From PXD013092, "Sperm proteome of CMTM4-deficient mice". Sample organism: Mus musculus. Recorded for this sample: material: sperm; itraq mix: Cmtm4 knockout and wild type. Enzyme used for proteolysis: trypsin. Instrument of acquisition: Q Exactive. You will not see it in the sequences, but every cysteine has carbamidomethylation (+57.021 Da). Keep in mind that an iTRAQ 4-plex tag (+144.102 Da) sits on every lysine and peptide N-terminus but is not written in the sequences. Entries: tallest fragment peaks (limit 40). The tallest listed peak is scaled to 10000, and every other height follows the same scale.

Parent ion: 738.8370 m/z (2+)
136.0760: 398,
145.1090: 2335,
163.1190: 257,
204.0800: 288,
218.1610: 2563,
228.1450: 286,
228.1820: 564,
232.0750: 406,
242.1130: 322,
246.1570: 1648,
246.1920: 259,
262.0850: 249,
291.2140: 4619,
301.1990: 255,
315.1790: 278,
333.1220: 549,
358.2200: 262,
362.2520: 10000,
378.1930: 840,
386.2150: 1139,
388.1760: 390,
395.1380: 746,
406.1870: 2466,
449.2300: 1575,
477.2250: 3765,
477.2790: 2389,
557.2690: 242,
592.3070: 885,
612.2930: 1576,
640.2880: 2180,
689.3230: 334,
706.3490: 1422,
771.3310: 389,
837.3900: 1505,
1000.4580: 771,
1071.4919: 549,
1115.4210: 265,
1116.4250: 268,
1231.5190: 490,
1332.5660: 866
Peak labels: 291.21 -> y1+; 362.25 -> y2+; 477.28 -> y3+; 592.31 -> y4+; 706.35 -> y5+; 837.39 -> y6+; 1000.46 -> y7+; 1071.49 -> y8+; 1231.52 -> y9+; 246.16 -> b1+; 406.19 -> b2+; 477.23 -> b3+; 640.29 -> b4+; 771.33 -> b5+; 1115.42 -> b8+; 689.32 -> y5-NH3+; 388.18 -> b2-H2O+; 218.16 -> a1+; 378.19 -> a2+; 449.23 -> a3+; 612.29 -> a4+; 204.08 -> internal-CA-CO; 232.08 -> internal-CA; 395.14 -> internal-CAY; 136.08 -> imm. Y; 145.11 -> tag ion; 1116.43 -> b8+ M+1
Matches:
1. TCAYMNDDAK (0.99)
Modified residues: only the fixed ones; Calculated monoisotopic mass: 1475.6628 Da; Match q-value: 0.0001; Organism: Mus musculus; Order not fixed by the main ion series: none